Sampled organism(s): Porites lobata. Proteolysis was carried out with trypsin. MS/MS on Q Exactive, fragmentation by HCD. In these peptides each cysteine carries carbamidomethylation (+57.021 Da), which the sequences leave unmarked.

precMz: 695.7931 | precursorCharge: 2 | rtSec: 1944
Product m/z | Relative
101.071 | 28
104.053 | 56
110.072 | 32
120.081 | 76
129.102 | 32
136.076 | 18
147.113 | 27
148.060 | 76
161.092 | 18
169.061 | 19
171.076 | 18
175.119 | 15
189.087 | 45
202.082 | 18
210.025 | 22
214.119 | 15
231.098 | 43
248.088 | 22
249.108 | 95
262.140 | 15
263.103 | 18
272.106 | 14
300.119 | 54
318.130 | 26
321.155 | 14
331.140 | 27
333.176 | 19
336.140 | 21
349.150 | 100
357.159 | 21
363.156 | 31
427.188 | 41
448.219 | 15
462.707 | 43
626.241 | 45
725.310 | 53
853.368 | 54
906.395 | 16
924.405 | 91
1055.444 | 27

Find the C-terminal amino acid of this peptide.
The residue is glutamate (E).

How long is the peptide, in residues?
12 residues long.

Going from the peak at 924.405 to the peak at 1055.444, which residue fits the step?
The two peaks differ by 131.039; this matches methionine (M), residue mass 131.040.

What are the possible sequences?
- HTEEEVQAMSTE 99%

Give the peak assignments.
101.07 immonium Q; 104.05 immonium M; 110.07 immonium H; 148.06 y1; 161.09 internal-ST-CO; 171.08 internal-ST-H2O; 189.09 internal-ST; 231.10 y2-H2O; 249.11 y2; 318.13 y3-H2O; 331.14 internal-QAM; 336.14 y3; 363.16 b6++; 427.19 b7++; 462.71 b8++; 626.24 b5; 725.31 b6; 853.37 b7; 906.40 b8-H2O; 924.41 b8; 1055.44 b9